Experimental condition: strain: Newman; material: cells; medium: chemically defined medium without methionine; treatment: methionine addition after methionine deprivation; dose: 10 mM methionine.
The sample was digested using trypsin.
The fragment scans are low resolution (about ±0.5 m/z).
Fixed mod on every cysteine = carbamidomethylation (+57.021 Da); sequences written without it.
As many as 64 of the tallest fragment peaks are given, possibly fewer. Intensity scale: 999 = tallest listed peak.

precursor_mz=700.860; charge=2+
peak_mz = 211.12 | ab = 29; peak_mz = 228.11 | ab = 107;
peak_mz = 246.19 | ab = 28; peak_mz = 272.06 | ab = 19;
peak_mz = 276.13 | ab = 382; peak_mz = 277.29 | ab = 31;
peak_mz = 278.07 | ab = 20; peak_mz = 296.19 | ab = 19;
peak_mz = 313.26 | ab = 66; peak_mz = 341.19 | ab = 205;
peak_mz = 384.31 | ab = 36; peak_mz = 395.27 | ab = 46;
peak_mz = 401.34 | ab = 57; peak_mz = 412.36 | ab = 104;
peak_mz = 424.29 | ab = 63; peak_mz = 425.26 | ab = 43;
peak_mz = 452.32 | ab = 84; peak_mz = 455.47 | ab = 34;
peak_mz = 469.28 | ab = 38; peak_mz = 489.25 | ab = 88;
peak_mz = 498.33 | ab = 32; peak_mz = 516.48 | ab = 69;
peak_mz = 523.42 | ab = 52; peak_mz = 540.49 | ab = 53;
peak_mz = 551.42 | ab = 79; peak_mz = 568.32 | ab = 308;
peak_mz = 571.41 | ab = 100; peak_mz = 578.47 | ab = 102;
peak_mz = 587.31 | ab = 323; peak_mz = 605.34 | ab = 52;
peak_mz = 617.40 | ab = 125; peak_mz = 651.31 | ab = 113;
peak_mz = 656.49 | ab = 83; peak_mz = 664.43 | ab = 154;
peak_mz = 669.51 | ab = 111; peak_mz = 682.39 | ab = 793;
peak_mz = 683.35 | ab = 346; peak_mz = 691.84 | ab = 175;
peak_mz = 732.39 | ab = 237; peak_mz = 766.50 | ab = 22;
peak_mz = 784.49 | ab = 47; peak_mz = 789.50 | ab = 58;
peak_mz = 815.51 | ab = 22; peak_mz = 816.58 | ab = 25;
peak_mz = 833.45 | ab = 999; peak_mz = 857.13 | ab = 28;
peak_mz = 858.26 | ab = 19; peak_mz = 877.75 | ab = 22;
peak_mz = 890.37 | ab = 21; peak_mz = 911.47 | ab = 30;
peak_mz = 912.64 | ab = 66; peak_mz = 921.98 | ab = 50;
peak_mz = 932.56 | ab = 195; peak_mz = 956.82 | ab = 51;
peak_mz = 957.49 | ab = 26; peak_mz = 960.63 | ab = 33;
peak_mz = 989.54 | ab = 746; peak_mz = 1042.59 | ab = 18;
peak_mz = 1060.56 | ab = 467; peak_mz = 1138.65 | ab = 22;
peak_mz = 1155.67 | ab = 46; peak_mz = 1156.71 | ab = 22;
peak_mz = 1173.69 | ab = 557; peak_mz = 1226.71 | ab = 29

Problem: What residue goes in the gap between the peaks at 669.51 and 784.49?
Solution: The match is aspartate (D): gap 114.98, residue mass 115.03.

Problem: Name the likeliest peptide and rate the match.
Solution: VQLAGVTDQNEAR
Estimated probability: 0.99

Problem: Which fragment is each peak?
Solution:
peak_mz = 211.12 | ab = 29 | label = b2-17; peak_mz = 228.11 | ab = 107 | label = b2;
peak_mz = 246.19 | ab = 28 | label = y2; peak_mz = 272.06 | ab = 19 | label = ?;
peak_mz = 276.13 | ab = 382 | label = ?; peak_mz = 277.29 | ab = 31 | label = ?;
peak_mz = 278.07 | ab = 20 | label = ?; peak_mz = 296.19 | ab = 19 | label = ?;
peak_mz = 313.26 | ab = 66 | label = a3; peak_mz = 341.19 | ab = 205 | label = b3;
peak_mz = 384.31 | ab = 36 | label = a4; peak_mz = 395.27 | ab = 46 | label = b4-17;
peak_mz = 401.34 | ab = 57 | label = ?; peak_mz = 412.36 | ab = 104 | label = b4;
peak_mz = 424.29 | ab = 63 | label = ?; peak_mz = 425.26 | ab = 43 | label = ?;
peak_mz = 452.32 | ab = 84 | label = b5-17; peak_mz = 455.47 | ab = 34 | label = ?;
peak_mz = 469.28 | ab = 38 | label = b5; peak_mz = 489.25 | ab = 88 | label = y4;
peak_mz = 498.33 | ab = 32 | label = ?; peak_mz = 516.48 | ab = 69 | label = ?;
peak_mz = 523.42 | ab = 52 | label = ?; peak_mz = 540.49 | ab = 53 | label = a6;
peak_mz = 551.42 | ab = 79 | label = b6-17; peak_mz = 568.32 | ab = 308 | label = b6;
peak_mz = 571.41 | ab = 100 | label = ?; peak_mz = 578.47 | ab = 102 | label = y11-18^2;
peak_mz = 587.31 | ab = 323 | label = y11^2; peak_mz = 605.34 | ab = 52 | label = ?;
peak_mz = 617.40 | ab = 125 | label = y5; peak_mz = 651.31 | ab = 113 | label = y12^2 or b7-18;
peak_mz = 656.49 | ab = 83 | label = ?; peak_mz = 664.43 | ab = 154 | label = ?;
peak_mz = 669.51 | ab = 111 | label = b7; peak_mz = 682.39 | ab = 793 | label = ?;
peak_mz = 683.35 | ab = 346 | label = ?; peak_mz = 691.84 | ab = 175 | label = precursor-18^2;
peak_mz = 732.39 | ab = 237 | label = y6; peak_mz = 766.50 | ab = 22 | label = b8-18;
peak_mz = 784.49 | ab = 47 | label = b8; peak_mz = 789.50 | ab = 58 | label = ?;
peak_mz = 815.51 | ab = 22 | label = y7-18; peak_mz = 816.58 | ab = 25 | label = ?;
peak_mz = 833.45 | ab = 999 | label = y7; peak_mz = 857.13 | ab = 28 | label = ?;
peak_mz = 858.26 | ab = 19 | label = ?; peak_mz = 877.75 | ab = 22 | label = ?;
peak_mz = 890.37 | ab = 21 | label = ?; peak_mz = 911.47 | ab = 30 | label = ?;
peak_mz = 912.64 | ab = 66 | label = b9; peak_mz = 921.98 | ab = 50 | label = ?;
peak_mz = 932.56 | ab = 195 | label = y8; peak_mz = 956.82 | ab = 51 | label = ?;
peak_mz = 957.49 | ab = 26 | label = ?; peak_mz = 960.63 | ab = 33 | label = ?;
peak_mz = 989.54 | ab = 746 | label = y9; peak_mz = 1042.59 | ab = 18 | label = y10-18;
peak_mz = 1060.56 | ab = 467 | label = y10; peak_mz = 1138.65 | ab = 22 | label = b11-17;
peak_mz = 1155.67 | ab = 46 | label = ?; peak_mz = 1156.71 | ab = 22 | label = ?;
peak_mz = 1173.69 | ab = 557 | label = y11; peak_mz = 1226.71 | ab = 29 | label = b12

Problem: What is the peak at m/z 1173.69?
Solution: The identity of the m/z 1173.69 peak is y11: the last 11 residues (LAGVTDQNEAR), charge 1+.

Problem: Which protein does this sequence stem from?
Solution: Multifunctional fusion protein (secDF, A0A0H3K8W4), residues 93 to 105.

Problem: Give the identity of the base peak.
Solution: m/z 833.45 is assigned as y7, that is, the last 7 residues (TDQNEAR), charge 1+.